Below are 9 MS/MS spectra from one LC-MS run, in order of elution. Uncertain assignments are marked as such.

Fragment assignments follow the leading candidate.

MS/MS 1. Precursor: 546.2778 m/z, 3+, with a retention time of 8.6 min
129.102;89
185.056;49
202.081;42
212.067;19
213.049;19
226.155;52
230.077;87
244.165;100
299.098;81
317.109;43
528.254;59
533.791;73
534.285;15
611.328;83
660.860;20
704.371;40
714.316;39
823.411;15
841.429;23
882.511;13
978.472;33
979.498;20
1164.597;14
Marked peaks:
129.102 → y1-H2O
202.081 → a2
212.067 → b2-H2O
213.049 → b2-NH3
226.155 → y2-H2O
230.077 → b2
244.165 → y2
299.098 → b3-H2O
317.109 → b3
533.791 → y8-H2O^2
534.285 → y8-NH3^2
611.328 → y9^2
660.860 → y10^2
704.371 → y11^2
882.511 → y7
Putative IDs:
* DNSVHW(+15.99)ERPQKPK	speculative

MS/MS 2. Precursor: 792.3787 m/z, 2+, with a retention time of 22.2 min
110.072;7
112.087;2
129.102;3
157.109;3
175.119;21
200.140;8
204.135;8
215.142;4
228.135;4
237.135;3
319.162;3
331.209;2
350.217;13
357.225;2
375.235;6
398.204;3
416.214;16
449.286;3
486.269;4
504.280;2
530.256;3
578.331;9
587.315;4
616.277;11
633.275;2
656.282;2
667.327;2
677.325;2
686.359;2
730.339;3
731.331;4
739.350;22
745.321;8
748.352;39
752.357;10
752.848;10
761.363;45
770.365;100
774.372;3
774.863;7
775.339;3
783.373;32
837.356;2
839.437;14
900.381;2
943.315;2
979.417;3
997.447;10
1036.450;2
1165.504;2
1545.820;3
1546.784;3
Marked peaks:
110.072 → imm(H)
112.087 → imm(R-NH3)
157.109 → y1-H2O
175.119 → y1
350.217 → b3
357.225 → y3-H2O
375.235 → y3
449.286 → b4
486.269 → y4-H2O
504.280 → y4
587.315 → y5-H2O
616.277 → b5
745.321 → b6
783.373 → p-H2O^2
839.437 → y7
Putative IDs:
* LVHVEEPHTETVR with a calcium ion in place of two protons (+37.947 Da) (unlocalised)	good

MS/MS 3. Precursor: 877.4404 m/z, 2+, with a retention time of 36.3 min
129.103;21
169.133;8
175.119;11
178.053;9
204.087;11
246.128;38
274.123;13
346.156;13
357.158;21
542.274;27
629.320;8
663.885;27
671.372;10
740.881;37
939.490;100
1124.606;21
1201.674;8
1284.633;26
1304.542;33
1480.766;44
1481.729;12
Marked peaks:
175.119 → y1
246.128 → a2
274.123 → b2
346.156 → C(+57.02)GK internal
357.158 → PVC(+57.02) internal
542.274 → PVC(+57.02)GK internal
629.320 → y5
740.881 → y13^2
939.490 → y8
1124.606 → y10
1284.633 → y11
1480.766 → y13
Putative IDs:
* C(+57.02)LPVC(+57.02)GKPVNPVEQ(+0.98)R	good

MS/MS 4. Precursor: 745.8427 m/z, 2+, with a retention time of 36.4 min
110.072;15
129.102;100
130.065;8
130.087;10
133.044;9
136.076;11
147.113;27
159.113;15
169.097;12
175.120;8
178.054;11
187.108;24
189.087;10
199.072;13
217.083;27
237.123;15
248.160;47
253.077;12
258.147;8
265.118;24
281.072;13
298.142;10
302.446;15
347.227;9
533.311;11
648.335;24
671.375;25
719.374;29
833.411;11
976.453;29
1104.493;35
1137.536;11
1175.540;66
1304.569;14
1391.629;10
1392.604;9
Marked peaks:
129.102 → y1-H2O
130.087 → y1-NH3
147.113 → y1
159.113 → a2
169.097 → b2-H2O
187.108 → b2
189.087 → SE-CO internal
199.072 → SE-H2O internal
217.083 → SE internal
248.160 → y2
298.142 → b3-H2O
347.227 → y3
533.311 → y4
648.335 → y5
719.374 → y6
833.411 → y7
1104.493 → y10
1175.540 → y11
1304.569 → y12
1391.629 → y13
Putative IDs:
* VSEAD(-18.01)SSNADWVTK	tentative
* VSEADSS(-18.01)NADWVTK	speculative
* VSEADS(-18.01)SNADWVTK	speculative

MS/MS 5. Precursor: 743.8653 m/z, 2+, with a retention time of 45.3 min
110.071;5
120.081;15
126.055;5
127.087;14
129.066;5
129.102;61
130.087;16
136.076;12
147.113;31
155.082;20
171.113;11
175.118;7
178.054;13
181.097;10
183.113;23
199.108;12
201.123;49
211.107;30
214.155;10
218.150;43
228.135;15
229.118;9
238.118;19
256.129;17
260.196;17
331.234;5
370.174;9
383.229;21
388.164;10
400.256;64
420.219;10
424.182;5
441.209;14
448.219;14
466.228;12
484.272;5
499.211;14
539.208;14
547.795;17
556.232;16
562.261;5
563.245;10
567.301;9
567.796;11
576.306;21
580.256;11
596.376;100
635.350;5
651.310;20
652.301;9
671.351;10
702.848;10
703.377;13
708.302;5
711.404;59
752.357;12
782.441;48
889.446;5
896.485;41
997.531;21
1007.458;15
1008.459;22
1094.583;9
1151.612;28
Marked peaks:
129.102 → y1-H2O
130.087 → y1-NH3
147.113 → y1
201.123 → a2
211.107 → b2-H2O
218.150 → y2
229.118 → b2
238.118 → GPT-H2O internal
256.129 → GPT internal
331.234 → y3
370.174 → GPTN internal
466.228 → b5-H2O
499.211 → PTNAD internal
651.310 → b7-H2O
703.377 → y6
889.446 → y8
Putative IDs:
* EVGPTNADP(+15.99)VC(+57.02)LAK	tentative

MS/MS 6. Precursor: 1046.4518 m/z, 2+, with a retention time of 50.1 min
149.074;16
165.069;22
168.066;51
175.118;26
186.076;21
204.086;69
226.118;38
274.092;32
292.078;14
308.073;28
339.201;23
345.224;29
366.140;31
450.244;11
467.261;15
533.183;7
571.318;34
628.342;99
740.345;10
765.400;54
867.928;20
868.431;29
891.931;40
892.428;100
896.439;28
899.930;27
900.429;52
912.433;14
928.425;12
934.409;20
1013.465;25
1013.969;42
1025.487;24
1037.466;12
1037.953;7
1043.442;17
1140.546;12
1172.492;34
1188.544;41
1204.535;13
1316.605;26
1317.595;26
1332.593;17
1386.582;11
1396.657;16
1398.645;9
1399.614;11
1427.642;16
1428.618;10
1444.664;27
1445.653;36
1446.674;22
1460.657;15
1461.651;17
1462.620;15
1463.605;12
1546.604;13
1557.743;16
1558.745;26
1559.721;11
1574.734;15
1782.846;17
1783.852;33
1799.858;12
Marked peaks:
175.118 → y1
308.073 → b2
339.201 → PQL internal
345.224 → y3
467.261 → PQLQ internal
533.183 → b4
571.318 → y5
628.342 → y6
765.400 → y7
892.428 → y15^2
896.439 → y8
1025.487 → y9
1188.544 → y10
1317.595 → y11
1427.642 → y12-H2O
1428.618 → y12-NH3
1445.653 → y12
1558.745 → y13
1783.852 → y15
Putative IDs:
* M(+15.99)C(+57.02)PQLQQ(+0.98)YEMHGPEGLR with an M+1 precursor	good

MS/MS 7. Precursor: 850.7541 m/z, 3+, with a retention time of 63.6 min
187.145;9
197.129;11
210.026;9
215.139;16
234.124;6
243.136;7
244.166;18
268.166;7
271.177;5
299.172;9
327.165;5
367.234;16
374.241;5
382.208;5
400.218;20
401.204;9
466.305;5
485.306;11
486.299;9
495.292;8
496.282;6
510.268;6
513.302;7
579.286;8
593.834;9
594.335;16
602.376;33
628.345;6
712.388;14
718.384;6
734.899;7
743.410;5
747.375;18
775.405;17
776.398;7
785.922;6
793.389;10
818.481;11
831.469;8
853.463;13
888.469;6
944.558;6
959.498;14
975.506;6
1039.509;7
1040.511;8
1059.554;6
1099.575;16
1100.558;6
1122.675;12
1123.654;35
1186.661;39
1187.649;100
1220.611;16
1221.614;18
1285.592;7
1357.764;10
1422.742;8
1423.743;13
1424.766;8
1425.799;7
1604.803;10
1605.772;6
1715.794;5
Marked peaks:
776.398 → y14^2
Putative IDs:
* QGHFIVWEGAPGARM(+15.99)PWKGHN(+0.98)R with an M+2 precursor	speculative
* QGHFIVWEGAPGARM(+15.99)PWKGHNR with an M+3 precursor	speculative
* Q(+0.98)GHFIVWEGAPGARM(+15.99)PWKGHNR with an M+2 precursor	speculative

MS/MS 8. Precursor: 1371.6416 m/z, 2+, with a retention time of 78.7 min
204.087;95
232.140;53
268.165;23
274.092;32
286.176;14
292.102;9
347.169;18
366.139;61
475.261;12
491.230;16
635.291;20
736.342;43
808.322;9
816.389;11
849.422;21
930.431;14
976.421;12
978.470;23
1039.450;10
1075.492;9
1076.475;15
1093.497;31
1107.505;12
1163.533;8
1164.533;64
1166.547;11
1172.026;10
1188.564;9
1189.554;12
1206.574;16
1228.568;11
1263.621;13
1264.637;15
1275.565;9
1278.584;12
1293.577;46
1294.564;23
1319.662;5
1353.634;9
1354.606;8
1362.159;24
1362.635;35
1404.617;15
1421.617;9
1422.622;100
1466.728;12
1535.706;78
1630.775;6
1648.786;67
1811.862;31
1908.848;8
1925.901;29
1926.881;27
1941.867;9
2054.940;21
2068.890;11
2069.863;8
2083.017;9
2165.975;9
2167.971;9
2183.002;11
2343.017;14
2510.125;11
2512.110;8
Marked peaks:
232.140 → y2
268.165 → b3-H2O
286.176 → b3
347.169 → y3
475.261 → y4
635.291 → y5
736.342 → y6
816.389 → b7
849.422 → y7
930.431 → b8
978.470 → y8
1075.492 → b9-H2O
1076.475 → b9-NH3
1093.497 → b9
1107.505 → y9
1164.533 → y10
1172.026 → y19^2
1188.564 → b10-H2O
1189.554 → b10-NH3
1206.574 → b10
1228.568 → y20^2
1275.565 → y11-H2O
1293.577 → y11
1319.662 → b11
1362.159 → p-H2O^2
1362.635 → p-NH3^2
1404.617 → y12-H2O
1422.622 → y12
1535.706 → y13
1630.775 → y14-H2O
1648.786 → y14
1811.862 → y15
1908.848 → y16-NH3
1925.901 → y16
2054.940 → y17
2165.975 → y18-NH3
2183.002 → y18
2343.017 → y19
2510.125 → b21
Putative IDs:
* VSVLC(+57.02)QENYLIQ(+0.98)EGEEITC(+57.02)KDGR with an M+1 precursor	good

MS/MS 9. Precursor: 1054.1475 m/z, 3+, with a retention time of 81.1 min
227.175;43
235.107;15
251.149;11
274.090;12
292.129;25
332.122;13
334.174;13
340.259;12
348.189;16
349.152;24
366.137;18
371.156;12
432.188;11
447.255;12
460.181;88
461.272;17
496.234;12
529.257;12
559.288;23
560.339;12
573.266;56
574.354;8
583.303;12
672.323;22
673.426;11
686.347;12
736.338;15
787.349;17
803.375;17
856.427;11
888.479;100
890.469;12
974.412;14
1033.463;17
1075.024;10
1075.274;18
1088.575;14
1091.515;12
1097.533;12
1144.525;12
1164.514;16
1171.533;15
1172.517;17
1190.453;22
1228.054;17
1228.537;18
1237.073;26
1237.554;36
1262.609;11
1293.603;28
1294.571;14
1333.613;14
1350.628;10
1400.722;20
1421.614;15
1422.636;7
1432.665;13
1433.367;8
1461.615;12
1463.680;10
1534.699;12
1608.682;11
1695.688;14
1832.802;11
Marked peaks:
227.175 → b2
496.234 → b5-H2O
1164.514 → y19-H2O^2
1237.554 → y9
1294.571 → y10
1534.699 → b14-H2O
1608.682 → y13
Putative IDs:
* LLDGDLTSDPSYFQNVTGC(+57.02)SN(+0.98)YYNFLR	speculative
* LLDGDLTSDPSYFQNVTGC(+57.02)SNYYN(+0.98)FLR	speculative

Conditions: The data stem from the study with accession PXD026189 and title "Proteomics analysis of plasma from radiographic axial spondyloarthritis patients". The analysed material came from Homo sapiens. Plasma depleted of six abundant proteins (Hu6 affinity cartridge), short SDS-PAGE migration, single band excised, trypsin digestion, label-free LC-MS/MS on Q Exactive HF. Sample conditions: material: depleted plasma; time: baseline; treatment: none (pre-treatment); clinical group: axial spondyloarthritis, non-responder. The proteins had been digested by trypsin. Run on Q Exactive HF.